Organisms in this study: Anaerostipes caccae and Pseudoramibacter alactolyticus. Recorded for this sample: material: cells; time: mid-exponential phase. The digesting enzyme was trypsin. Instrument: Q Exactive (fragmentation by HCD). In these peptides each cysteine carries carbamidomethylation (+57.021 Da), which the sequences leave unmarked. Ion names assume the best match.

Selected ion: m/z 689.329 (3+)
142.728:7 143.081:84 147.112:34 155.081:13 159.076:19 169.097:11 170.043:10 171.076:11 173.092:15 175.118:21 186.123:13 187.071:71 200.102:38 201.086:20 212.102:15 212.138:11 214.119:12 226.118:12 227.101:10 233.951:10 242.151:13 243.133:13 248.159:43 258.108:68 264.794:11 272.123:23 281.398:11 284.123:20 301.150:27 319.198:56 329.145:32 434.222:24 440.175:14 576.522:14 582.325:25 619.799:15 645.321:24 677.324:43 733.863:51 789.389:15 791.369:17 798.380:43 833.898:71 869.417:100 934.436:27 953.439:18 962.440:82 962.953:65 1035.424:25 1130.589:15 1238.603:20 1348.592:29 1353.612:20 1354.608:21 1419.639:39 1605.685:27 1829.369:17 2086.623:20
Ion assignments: 143.081 b2, 147.112 y1, 155.081 int AT-H2O, 159.076 int GE-CO, 173.092 int AT, 187.071 int GE, 200.102 b3, 201.086 int EA, 243.133 int EI, 248.159 y2, 258.108 int AGE, 272.123 int EAA, 301.150 a4, 319.198 y3, 329.145 b4, 434.222 y4, 619.799 y10 2+, 677.324 y11 2+, 733.863 y12 2+, 789.389 y13-H2O 2+, 798.380 y13 2+, 833.898 y14 2+, 869.417 y15 2+, 953.439 y17-H2O 2+, 962.440 y17 2+, 1238.603 y10, 1353.612 y11, 1354.608 y11 iso1
Match: AAGEAAEIDEIRDQYDATK [0.99]
Mods: none | Formula: C86H136N24O35 | Monoisotopic mass: 2064.9600 Da | Matched intensity: 66% | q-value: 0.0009 | Measured neutral mass: 2064.965 Da | Order taken from the database: E10-Y15